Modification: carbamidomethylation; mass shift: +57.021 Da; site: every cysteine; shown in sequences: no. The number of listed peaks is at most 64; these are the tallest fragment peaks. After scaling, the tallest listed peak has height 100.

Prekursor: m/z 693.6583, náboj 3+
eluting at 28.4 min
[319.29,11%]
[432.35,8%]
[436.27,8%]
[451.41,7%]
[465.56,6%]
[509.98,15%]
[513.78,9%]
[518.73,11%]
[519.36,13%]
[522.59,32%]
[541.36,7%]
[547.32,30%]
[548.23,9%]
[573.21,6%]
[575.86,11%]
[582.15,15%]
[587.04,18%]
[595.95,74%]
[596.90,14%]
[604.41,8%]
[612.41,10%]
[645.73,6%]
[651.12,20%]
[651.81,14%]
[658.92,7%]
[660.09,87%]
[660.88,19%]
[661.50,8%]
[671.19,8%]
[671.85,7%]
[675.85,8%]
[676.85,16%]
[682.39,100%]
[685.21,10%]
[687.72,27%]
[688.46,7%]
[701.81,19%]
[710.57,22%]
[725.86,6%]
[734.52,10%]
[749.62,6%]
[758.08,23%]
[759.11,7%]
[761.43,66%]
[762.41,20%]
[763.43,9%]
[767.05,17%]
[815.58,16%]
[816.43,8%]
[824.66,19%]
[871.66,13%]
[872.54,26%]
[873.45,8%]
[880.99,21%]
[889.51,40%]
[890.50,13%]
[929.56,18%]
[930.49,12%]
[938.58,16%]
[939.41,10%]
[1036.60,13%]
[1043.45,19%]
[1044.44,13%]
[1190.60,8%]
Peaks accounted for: 319.29 (y3); 432.35 (y4); 509.98 (y9-18^2); 518.73 (y9^2); 522.59 (b10^2); 541.36 (b5); 547.32 (y5); 548.23 (y5 iso1); 575.86 (y10^2); 595.95 (b11^2); 612.41 (b6); 660.09 (b12^2); 687.72 (precursor-18^3); 710.57 (b13^2); 734.52 (y13^2); 758.08 (b14-18^2); 761.43 (y7); 762.41 (y7 iso1); 767.05 (b14^2); 815.58 (b15-18^2); 824.66 (b15^2); 880.99 (b16^2); 889.51 (y8); 890.50 (y8 iso1); 929.56 (b17-18^2 or b9); 938.58 (b17^2); 1036.60 (y9); 1043.45 (b10); 1044.44 (b10 iso1); 1190.60 (b11)
Assignment: ACTHAAGPYNFQTIDIDGK [99%]
Calculated monoisotopic mass: 2077.9527 Da | Backbone bonds with an ion: 11 of 18 | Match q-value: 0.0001 | Residues whose order the peaks leave open: A1-A5, G7-Y9, G18-K19

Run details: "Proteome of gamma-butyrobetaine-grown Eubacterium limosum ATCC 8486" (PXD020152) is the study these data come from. Origin (species): Eubacterium limosum. Recorded for this sample: strain: ATCC 8486; genome: CP019962.1; material: cells; treatment: gamma-butyrobetaine as growth substrate; dose: 50 mM; medium: defined anaerobic low salt medium. Protein digestion was performed with trypsin. Run on Orbitrap Fusion. Fragment tolerance: 0.5 m/z.